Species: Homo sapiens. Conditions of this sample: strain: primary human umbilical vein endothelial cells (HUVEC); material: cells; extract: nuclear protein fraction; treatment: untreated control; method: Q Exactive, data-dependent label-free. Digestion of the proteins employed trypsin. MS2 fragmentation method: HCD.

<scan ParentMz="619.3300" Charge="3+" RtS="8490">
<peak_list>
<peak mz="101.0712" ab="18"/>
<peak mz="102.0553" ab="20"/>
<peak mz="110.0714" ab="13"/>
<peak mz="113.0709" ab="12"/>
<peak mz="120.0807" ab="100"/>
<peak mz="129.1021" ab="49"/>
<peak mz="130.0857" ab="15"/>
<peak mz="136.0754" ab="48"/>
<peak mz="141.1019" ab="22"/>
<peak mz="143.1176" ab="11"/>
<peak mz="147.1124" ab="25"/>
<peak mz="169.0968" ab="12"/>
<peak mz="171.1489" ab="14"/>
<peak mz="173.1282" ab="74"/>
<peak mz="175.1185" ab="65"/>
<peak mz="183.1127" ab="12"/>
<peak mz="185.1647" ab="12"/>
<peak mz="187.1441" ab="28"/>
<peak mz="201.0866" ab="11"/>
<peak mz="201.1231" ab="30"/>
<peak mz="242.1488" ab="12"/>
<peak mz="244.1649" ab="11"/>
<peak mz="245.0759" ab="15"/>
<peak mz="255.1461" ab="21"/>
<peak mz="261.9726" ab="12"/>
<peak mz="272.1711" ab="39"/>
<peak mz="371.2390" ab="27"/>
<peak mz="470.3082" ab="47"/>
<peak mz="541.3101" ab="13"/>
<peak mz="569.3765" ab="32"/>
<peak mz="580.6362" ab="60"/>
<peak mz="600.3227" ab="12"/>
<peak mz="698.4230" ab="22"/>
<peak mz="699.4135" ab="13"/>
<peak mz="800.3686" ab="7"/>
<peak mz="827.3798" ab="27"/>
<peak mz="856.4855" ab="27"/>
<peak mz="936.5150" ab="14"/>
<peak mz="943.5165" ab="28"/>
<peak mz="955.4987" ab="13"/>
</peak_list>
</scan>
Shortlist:
1. TVNELQN[Deamidated]LSSAEVVVPR (confidence 0.45)
2. TVN[Deamidated]ELQNLSSAEVVVPR (confidence 0.30)
3. TVNELQ[Deamidated]NLSSAEVVVPR (confidence 0.25)
Peak labels (first sequence): 101.0712 -> imm. Q | 102.0553 -> imm. E | 173.1282 -> a2 | 175.1185 -> y1 | 183.1127 -> b2-H2O | 201.0866 -> internal AE | 201.1231 -> b2 | 242.1488 -> internal LQ | 255.1461 -> y2-NH3 | 272.1711 -> y2 | 371.2390 -> y3 | 470.3082 -> y4 | 569.3765 -> y5 | 698.4230 -> y6 | 800.3686 -> b7 | 856.4855 -> y8 | 943.5165 -> y9